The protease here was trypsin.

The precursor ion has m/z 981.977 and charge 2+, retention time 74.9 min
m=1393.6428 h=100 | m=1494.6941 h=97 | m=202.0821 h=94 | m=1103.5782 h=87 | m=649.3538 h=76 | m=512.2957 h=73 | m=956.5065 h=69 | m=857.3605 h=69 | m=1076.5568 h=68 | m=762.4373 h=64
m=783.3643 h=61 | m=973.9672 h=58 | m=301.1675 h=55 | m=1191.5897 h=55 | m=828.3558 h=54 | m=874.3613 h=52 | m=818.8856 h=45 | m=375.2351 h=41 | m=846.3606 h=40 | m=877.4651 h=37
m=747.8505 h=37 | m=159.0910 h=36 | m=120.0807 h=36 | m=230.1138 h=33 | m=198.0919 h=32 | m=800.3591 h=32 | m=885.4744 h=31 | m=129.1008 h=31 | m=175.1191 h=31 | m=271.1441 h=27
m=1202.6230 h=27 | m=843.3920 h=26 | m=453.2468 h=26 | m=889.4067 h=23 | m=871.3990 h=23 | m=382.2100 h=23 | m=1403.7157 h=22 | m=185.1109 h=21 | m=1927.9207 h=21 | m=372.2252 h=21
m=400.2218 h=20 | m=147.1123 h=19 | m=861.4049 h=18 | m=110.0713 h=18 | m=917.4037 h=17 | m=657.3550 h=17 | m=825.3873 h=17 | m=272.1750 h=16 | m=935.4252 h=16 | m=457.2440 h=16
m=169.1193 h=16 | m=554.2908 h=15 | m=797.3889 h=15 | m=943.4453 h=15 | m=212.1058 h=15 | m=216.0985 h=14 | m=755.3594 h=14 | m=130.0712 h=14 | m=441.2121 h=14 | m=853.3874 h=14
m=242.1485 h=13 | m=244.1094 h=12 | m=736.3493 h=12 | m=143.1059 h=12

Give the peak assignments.
- y1, 175.1191
- y3, 375.2351
- y4, 512.2957
- y5, 649.3538
- y6, 762.4373
- y7, 877.4651
- y9, 1076.5568
- y10, 1191.5897
- b3, 216.0985
- b5, 400.2218
- b5-H2O, 382.2100
- b6-H2O, 453.2468
- b7-H2O, 554.2908
- a5, 372.2252
- internal GLA, 242.1485
- Imm-H, 110.0713

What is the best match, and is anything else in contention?
GTGLAATAEDAQDIHHSIR
Confidence in the match: 90%

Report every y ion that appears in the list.
y1, y3, y4, y5, y6, y7, y9 and y10.

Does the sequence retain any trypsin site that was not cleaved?
None.